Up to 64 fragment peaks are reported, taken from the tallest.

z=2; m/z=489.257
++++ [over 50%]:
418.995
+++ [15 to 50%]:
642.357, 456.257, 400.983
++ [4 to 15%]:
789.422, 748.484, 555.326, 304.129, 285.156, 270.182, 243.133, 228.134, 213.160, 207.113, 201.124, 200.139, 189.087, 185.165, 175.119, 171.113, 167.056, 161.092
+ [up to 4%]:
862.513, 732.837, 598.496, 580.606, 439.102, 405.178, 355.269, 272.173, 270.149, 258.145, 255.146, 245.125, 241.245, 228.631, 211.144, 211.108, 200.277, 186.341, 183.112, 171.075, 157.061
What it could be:
- TSFSVPSPR (confident, 99%)
Chemical formula: C43H68N12O14; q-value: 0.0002; Neutral mass: 976.499 Da; Order not shown by the fragments: T1-S2, P6-S7
Marked peaks: 456.257: y4, 642.357: y6, 175.119: y1, 789.422: y7, 555.326: y5, 189.087: b2, 161.092: a2, 405.178: b4-H2O, 255.146: y2-NH3, 272.173: y2, 228.631: y4²⁺, 171.075: b2-H2O

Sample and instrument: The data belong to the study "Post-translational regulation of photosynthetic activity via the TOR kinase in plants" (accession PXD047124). Organism of origin: Nicotiana benthamiana. Experimental condition: material: leaf; treatment: biotin labelling; extract: streptavidin enrichment of biotinylated proteins. The protein sample was treated with trypsin for digestion. Spectra were recorded on Q Exactive using HCD fragmentation.